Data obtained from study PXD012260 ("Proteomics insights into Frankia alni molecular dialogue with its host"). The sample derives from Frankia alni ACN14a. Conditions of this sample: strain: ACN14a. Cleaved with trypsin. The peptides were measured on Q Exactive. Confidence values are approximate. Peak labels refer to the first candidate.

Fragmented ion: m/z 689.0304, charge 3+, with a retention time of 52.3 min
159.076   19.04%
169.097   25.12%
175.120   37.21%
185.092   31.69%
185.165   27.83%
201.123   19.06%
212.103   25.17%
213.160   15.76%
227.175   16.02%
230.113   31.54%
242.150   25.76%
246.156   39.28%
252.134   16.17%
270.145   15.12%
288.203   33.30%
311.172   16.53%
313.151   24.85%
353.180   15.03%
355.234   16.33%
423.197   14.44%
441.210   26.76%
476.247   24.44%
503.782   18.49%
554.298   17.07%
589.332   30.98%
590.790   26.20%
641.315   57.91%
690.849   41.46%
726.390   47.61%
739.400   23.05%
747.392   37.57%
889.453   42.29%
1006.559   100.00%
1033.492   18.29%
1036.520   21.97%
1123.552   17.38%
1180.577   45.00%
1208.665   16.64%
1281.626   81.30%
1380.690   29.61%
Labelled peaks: 175.12 y1, 246.16 y2, 476.25 y4, 589.33 y5, 726.39 y6, 889.45 y7, 1036.52 y8, 1123.55 y9, 1180.58 y10, 590.79 y10++, 1281.63 y11, 641.32 y11++, 1380.69 y12, 690.85 y12++, 747.39 y13++, 230.11 b3, 212.10 b3-H2O, 313.15 b4-H2O, 441.21 b6-H2O, 554.30 b7-H2O, 159.08 int. GT, 185.17 int. LV-CO, 201.12 int. VT, 213.16 int. LV, 227.18 int. IL, 242.15 int. GAI, 355.23 int. GAIL
Likeliest peptide: AGTTGAILVTGSFYHLTEAR (firm)
Theoretical neutral mass: 2064.0640 Da; Mass error: +2.6 ppm; Matched intensity: 71%; Backbone bonds with an ion: 13 of 19; Organism: Frankia alni; Precursor neutral mass: 2064.069 Da; Residues the ladder does not order: A1-T3, T4-I7, T17-E18